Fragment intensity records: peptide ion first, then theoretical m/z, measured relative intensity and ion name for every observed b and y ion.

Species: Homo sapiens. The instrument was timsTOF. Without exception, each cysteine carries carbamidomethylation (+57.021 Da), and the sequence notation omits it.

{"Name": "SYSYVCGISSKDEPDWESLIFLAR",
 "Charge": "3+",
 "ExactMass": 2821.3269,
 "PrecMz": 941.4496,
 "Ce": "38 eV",
 "mz_values": [251.10, 338.13, 501.20, 506.31, 600.27, 619.39, 673.86, 732.48, 738.38, 738.82, 760.30, 787.35, 817.32, 819.51, 930.40, 937.90, 946.97, 948.55, 1002.42, 1003.52, 1017.43, 1032.03, 1112.04, 1134.63, 1159.02, 1161.58, 1243.11, 1286.62, 1476.63],
 "intensity_values": [335, 276, 271, 339, 95, 611, 303, 760, 439, 385, 421, 448, 339, 326, 199, 366, 262, 389, 199, 258, 118, 1000, 588, 375, 113, 140, 231, 570, 113],
 "annotation": ["b2", "b3", "b4", "y4", "b5", "y5", "y11^2", "y6", "y12^2", "b13^2", "b6", "b14^2", "b7", "y7", "b8", "b16^2", "y16^2", "y8", "b17^2", "y17^2", "b9", "y18^2", "y19^2", "y9", "b20^2", "y20^2", "y21^2", "y22^2", "b13"]}

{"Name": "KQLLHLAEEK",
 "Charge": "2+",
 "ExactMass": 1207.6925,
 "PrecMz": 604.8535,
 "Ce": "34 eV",
 "mz_values": [257.16, 276.16, 370.24, 476.24, 483.33, 589.32, 620.39, 726.38, 733.47, 839.46, 933.55, 952.55, 1062.59, 1080.60],
 "intensity_values": [154, 457, 343, 326, 434, 463, 400, 823, 211, 383, 332, 1000, 269, 114],
 "annotation": ["b2", "y2", "b3", "y4", "b4", "y5", "b5", "y6", "b6", "y7", "b8", "y8", "b9", "y9"]}

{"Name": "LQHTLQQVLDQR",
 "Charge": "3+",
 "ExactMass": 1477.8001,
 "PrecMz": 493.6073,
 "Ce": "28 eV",
 "mz_values": [303.18, 361.20, 379.21, 418.20, 425.23, 443.74, 474.77, 480.26, 531.29, 531.31, 593.34, 630.36, 683.37, 721.40, 758.42, 849.46, 886.47, 948.53, 999.56],
 "intensity_values": [516, 495, 246, 634, 441, 254, 217, 511, 1000, 177, 86, 147, 126, 257, 281, 144, 32, 99, 190],
 "annotation": ["y2", "b6^2", "b3", "y3", "b7^2", "y7^2", "b8^2", "b4", "y4", "b9^2", "b5", "y5", "y11^2", "b6", "y6", "b7", "y7", "b8", "y8"]}

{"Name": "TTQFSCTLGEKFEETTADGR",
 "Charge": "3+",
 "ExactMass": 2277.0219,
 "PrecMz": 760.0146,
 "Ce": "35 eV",
 "mz_values": [232.14, 331.16, 347.17, 418.20, 478.23, 519.25, 565.26, 577.28, 620.30, 641.80, 670.31, 726.85, 749.34, 765.35, 777.38, 829.87, 857.39, 878.39, 880.40, 900.91, 966.44, 974.44, 1023.95, 1025.45, 1038.47, 1088.99, 1153.55, 1339.61, 1400.65, 1452.70],
 "intensity_values": [179, 347, 151, 343, 359, 331, 112, 450, 518, 386, 339, 466, 406, 247, 335, 327, 366, 223, 104, 562, 227, 1000, 267, 139, 163, 323, 120, 100, 135, 183],
 "annotation": ["y2", "b3", "y3", "y4", "b4", "y5", "b5", "y10^2", "y6", "y11^2", "y12^2", "y13^2", "y7", "b13^2", "y14^2", "b14^2", "y15^2", "y8", "b15^2", "y16^2", "b17^2", "y17^2", "b18^2", "y9", "y18^2", "y19^2", "y10", "y12", "b12", "y13"]}

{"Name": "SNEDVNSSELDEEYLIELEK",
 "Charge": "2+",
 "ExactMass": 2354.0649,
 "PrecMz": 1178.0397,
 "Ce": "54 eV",
 "mz_values": [518.28, 545.22, 631.37, 744.45, 907.51, 1280.63, 1393.71],
 "intensity_values": [349, 133, 687, 1000, 542, 783, 855],
 "annotation": ["y4", "b5", "y5", "y6", "y7", "y10", "y11"]}

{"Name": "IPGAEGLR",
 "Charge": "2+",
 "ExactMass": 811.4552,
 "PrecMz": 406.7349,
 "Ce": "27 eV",
 "mz_values": [211.14, 288.20, 345.22, 474.27, 525.27, 545.30, 602.33, 699.38],
 "intensity_values": [464, 291, 258, 297, 215, 233, 1000, 221],
 "annotation": ["b2", "y2", "y3", "y4", "b6", "y5", "y6", "y7"]}

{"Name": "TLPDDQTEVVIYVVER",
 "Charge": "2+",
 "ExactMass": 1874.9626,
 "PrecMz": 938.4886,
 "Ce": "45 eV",
 "mz_values": [304.16, 427.22, 502.30, 665.36, 778.45, 877.51, 976.58, 999.46, 1105.63, 1206.67, 1211.62],
 "intensity_values": [1000, 916, 796, 296, 747, 521, 239, 549, 345, 444, 458],
 "annotation": ["y2", "b4", "y4", "y5", "y6", "y7", "y8", "b9", "y9", "y10", "b11"]}

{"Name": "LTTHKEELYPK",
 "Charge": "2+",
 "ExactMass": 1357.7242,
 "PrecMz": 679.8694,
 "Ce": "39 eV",
 "mz_values": [244.17, 407.23, 453.25, 520.31, 581.34, 649.36, 710.38, 778.40, 839.43, 906.49, 952.51, 1043.55, 1115.57],
 "intensity_values": [1000, 319, 417, 373, 529, 211, 260, 270, 328, 108, 368, 225, 108],
 "annotation": ["y2", "y3", "b4", "y4", "b5", "y5", "b6", "y6", "b7", "y7", "b8", "y8", "b9"]}

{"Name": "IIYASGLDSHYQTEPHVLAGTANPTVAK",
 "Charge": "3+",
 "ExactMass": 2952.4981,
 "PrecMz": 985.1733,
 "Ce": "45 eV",
 "mz_values": [461.28, 515.32, 688.39, 801.45, 858.47, 906.93, 929.51, 1017.52, 1048.53, 1163.08, 1220.59],
 "intensity_values": [432, 330, 102, 602, 989, 818, 659, 545, 693, 295, 1000],
 "annotation": ["b4", "y5", "y14^2", "y8", "y9", "b16^2", "y10", "y19^2", "b19^2", "b22^2", "b11"]}

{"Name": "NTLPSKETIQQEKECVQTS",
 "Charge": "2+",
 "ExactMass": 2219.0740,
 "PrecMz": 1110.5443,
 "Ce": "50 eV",
 "mz_values": [335.16, 513.27, 594.26, 723.30, 851.39, 871.45, 984.54, 1108.49, 1112.59, 1236.55, 1349.64],
 "intensity_values": [322, 1000, 432, 85, 365, 186, 339, 491, 339, 356, 169],
 "annotation": ["y3", "b5", "y5", "y6", "y7", "b8", "b9", "y9", "b10", "y10", "y11"]}

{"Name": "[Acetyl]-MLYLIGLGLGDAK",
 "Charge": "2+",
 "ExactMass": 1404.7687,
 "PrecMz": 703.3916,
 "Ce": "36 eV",
 "mz_values": [287.14, 450.21, 560.30, 563.29, 730.41, 843.49, 956.58, 1119.64],
 "intensity_values": [381, 547, 1000, 403, 568, 468, 583, 367],
 "annotation": ["b2", "b3", "y6", "b4", "y8", "y9", "y10", "y11"]}

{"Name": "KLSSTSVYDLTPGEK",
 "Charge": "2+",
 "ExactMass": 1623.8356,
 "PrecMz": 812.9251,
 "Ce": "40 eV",
 "mz_values": [333.18, 416.25, 430.23, 517.30, 644.36, 703.40, 759.39, 922.45, 981.49, 1021.52, 1108.55, 1195.62, 1296.63, 1383.66],
 "intensity_values": [556, 711, 1000, 733, 745, 822, 400, 789, 900, 745, 533, 633, 122, 522],
 "annotation": ["y3", "b4", "y4", "b5", "y6", "b7", "y7", "y8", "b9", "y9", "y10", "b11", "y12", "y13"]}

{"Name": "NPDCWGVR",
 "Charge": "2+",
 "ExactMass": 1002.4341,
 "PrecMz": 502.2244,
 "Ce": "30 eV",
 "mz_values": [274.19, 331.21, 487.16, 517.29, 677.32, 730.26, 792.35, 889.40],
 "intensity_values": [451, 396, 488, 250, 1000, 61, 415, 274],
 "annotation": ["y2", "y3", "b4", "y4", "y5", "b6", "y6", "y7"]}

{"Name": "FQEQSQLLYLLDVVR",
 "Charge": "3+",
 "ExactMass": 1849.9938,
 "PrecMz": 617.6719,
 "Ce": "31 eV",
 "mz_values": [488.28, 533.24, 601.37, 714.45, 861.41, 877.51, 974.49],
 "intensity_values": [971, 739, 333, 1000, 696, 1000, 623],
 "annotation": ["y4", "b4", "y5", "y6", "b7", "y7", "b8"]}